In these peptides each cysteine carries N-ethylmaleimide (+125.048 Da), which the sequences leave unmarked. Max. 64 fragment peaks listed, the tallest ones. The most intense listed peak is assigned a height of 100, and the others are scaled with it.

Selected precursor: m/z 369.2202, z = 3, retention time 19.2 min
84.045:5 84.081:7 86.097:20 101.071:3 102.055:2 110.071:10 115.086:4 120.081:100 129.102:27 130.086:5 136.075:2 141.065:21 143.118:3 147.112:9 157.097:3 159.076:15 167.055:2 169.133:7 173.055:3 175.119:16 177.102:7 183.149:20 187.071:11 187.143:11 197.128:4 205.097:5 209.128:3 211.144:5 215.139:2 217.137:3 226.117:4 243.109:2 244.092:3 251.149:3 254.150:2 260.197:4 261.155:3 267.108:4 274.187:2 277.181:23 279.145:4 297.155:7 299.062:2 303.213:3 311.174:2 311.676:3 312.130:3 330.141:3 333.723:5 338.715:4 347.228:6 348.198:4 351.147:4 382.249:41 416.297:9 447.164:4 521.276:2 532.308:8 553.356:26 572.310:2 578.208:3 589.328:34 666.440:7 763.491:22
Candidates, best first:
* ADGVPIHLKR 0.99
Modified residues: none; Calculated mass: 1104.6404 Da; Precursor mass error: -1.5 ppm; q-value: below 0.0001; Residues whose order the peaks leave open: A1-D2
Marked peaks:
imm K-NH3: 84.081
imm L/I: 86.097
imm H: 110.071
a2: 159.076
y1: 175.119
b2: 187.071
b3: 244.092
int GVP: 254.150
y4^2+: 277.181
y2: 303.213
y5^2+: 333.723
y6^2+: 382.249
y3: 416.297
y4: 553.356
y5: 666.440
y6: 763.491

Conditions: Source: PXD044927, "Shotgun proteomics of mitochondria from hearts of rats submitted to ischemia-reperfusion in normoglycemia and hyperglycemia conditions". Sampled organism(s): Rattus norvegicus. Sample conditions: material: cardiac mitochondria; treatment: ex vivo ischemia-reperfusion; medium: hyperglycemic Krebs-Henseleit buffer. Digestion enzyme: trypsin. Instrument: Q Exactive HF.